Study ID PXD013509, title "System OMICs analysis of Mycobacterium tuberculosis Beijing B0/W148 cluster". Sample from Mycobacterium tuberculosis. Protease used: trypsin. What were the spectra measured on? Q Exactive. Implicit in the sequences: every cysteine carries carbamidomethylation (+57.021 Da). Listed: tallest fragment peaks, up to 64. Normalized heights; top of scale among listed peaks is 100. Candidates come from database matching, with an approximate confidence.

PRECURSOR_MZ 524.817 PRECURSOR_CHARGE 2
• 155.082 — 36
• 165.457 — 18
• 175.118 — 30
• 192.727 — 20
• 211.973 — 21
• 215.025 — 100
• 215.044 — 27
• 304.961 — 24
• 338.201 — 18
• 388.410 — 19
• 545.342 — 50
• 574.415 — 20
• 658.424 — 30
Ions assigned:
m/z 155.08: b2
m/z 175.12: y1
m/z 545.34: y5
m/z 658.42: y6
Peptide call: GPVHLVALSR (confidence 0.90)
Theoretical neutral mass: 1047.6189 Da
Share of listed intensity explained: 35%
Residues whose order the peaks leave open: G1-P2, V3-H4, V6-S9